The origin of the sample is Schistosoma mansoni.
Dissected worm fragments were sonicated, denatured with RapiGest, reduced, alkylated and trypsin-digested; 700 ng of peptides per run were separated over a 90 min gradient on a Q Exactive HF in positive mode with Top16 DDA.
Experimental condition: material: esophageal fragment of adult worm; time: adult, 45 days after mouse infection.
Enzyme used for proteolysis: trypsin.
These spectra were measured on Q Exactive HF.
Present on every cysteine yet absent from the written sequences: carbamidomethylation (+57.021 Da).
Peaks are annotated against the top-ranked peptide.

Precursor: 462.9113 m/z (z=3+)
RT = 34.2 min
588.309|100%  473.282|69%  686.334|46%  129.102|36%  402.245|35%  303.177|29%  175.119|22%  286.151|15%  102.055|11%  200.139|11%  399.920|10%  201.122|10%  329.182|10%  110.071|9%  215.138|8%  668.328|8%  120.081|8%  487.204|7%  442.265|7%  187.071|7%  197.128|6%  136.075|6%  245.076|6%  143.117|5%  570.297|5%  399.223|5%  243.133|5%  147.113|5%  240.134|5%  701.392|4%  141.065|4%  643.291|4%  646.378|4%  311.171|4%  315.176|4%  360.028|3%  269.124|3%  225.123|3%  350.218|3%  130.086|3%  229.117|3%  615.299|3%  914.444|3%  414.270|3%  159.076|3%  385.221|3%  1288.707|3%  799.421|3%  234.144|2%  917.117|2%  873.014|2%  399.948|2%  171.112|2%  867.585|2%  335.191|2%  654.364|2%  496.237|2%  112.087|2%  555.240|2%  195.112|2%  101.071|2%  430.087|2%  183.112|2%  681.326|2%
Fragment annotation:
| m/z | ion |
|---|---|
| 101.071 | immonium Q |
| 102.055 | immonium E |
| 112.087 | immonium R-NH3 |
| 143.117 | int. AV-CO |
| 159.076 | int. DA-CO |
| 171.112 | int. AV |
| 175.119 | y1 |
| 183.112 | b2-NH3 |
| 187.071 | int. DA |
| 200.139 | b2 |
| 201.122 | int. DI-CO |
| 215.138 | int. EL-CO |
| 225.123 | int. EL-H2O |
| 229.117 | int. DI |
| 243.133 | int. EL |
| 245.076 | int. ED |
| 286.151 | y2-NH3 |
| 303.177 | y2 |
| 311.171 | b3-H2O |
| 329.182 | b3 |
| 385.221 | y3-NH3 |
| 399.223 | int. IDAV |
| 402.245 | y3 |
| 414.270 | a4 |
| 442.265 | b4 |
| 473.282 | y4 |
| 487.204 | int. ELED |
| 570.297 | y5-H2O |
| 588.309 | y5 |
| 668.328 | b6-H2O |
| 686.334 | b6 |
| 701.392 | y6 |
| 799.421 | b7 |
| 914.444 | b8 |
Likeliest peptide: AKELEDIDAVQR
Confidence: 0.98
PTMs: none | Molecular formula: C58H99N17O22 | Calculated mass: 1385.7151 Da | Mass error: -2.2 ppm | Matched intensity: 76% | Bonds covered: 9 of 11 | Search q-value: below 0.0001 | Taxon: Schistosoma mansoni | Measured neutral mass: 1385.712 Da